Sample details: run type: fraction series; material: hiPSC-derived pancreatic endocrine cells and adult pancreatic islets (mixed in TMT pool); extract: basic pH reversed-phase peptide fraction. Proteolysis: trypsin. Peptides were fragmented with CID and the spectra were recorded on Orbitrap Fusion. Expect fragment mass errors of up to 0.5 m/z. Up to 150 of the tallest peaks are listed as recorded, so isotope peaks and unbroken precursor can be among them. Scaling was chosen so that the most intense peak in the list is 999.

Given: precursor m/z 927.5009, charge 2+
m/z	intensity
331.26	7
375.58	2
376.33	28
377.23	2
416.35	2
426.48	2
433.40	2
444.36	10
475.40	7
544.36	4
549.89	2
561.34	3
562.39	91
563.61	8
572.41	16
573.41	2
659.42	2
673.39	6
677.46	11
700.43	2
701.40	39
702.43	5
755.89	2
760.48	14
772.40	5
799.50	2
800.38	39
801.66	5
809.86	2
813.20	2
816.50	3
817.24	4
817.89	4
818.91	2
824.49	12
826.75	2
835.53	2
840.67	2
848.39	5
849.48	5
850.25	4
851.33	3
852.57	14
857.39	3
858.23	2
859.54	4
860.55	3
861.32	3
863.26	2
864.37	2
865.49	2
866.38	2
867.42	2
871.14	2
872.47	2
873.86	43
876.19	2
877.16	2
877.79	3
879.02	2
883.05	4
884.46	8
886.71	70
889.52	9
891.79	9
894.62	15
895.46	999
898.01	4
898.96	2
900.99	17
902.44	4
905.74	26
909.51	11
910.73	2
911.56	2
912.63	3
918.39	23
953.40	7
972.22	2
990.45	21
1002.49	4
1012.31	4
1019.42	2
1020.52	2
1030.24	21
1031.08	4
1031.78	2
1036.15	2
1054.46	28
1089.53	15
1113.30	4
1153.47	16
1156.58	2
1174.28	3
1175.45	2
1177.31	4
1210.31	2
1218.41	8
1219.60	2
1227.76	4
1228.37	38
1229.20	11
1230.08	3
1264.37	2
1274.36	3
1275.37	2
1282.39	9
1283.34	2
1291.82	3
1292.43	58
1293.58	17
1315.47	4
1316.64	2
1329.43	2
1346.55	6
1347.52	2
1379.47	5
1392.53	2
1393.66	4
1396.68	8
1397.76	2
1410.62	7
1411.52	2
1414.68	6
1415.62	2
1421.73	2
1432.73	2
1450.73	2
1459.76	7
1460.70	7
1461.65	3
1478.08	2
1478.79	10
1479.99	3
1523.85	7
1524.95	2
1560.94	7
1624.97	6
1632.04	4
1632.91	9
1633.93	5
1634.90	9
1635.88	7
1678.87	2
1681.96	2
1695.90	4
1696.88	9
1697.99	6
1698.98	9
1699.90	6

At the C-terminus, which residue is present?
Lysine, K.

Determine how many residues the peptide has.
The peptide is 12 residues long.

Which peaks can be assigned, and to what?
- 376.33: y1+
- 562.39: y3+
- 1054.46: y7+
- 701.40: b4+
- 800.38: b5+
- 1292.43: b9+
- 918.39: parent-H2O++
- 377.23: y1+ 13C
- 702.43: b4+ 13C
- 1293.58: b9+ 13C

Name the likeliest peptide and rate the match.
#1 [TMT6plex]-TLQEVTEM[Oxidation]DSVK[TMT6plex] (0.99)

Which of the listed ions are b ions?
b4, b5 and b9.

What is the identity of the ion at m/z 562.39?
It is y3+ at m/z 562.39: the last 3 residues (SVK), charge 1+.